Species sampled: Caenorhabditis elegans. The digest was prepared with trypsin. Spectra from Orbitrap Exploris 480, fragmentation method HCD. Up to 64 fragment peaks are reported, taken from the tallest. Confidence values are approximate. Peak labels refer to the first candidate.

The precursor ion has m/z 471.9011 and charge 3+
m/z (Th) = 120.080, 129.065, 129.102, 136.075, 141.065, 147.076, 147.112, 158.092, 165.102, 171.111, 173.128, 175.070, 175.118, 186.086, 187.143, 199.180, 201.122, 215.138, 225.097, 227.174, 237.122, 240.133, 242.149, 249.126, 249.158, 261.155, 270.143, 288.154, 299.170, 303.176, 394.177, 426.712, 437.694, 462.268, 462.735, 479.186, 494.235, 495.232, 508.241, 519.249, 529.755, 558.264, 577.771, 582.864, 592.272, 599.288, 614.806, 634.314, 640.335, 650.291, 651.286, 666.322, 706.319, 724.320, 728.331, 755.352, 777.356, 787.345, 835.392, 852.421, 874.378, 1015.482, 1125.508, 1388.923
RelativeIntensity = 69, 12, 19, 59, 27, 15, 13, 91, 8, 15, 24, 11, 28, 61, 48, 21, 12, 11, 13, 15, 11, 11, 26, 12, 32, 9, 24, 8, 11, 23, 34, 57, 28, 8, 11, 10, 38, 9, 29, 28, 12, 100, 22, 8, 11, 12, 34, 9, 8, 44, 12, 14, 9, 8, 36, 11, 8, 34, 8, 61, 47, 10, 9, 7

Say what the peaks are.
175.12: y1; 303.18: y2; 519.25: y4; 650.29: y5; 787.35: y6; 394.18: y6(2+); 874.38: y7; 437.69: y7(2+); 494.24: y8(2+); 529.76: y9(2+); 558.26: y10(2+); 614.81: y11(2+); 186.09: b2; 299.17: b3; 158.09: a2; 129.07: internal GA; 171.11: internal IG; 173.13: internal LS-28; 201.12: internal LS; 225.10: internal SH; 242.15: internal AIG

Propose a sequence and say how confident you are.
NAIGALSHMSEQR (prob. 0.99)

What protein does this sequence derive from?
Beta-catenin-like protein hmp-2 (hmp-2, O44326), residues 141 to 153.

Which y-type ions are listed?
y1, y2, y4, y5, y6, y7, y8, y9, y10 and y11.

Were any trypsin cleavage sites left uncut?
No missed cleavages.

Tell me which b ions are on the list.
b2 and b3.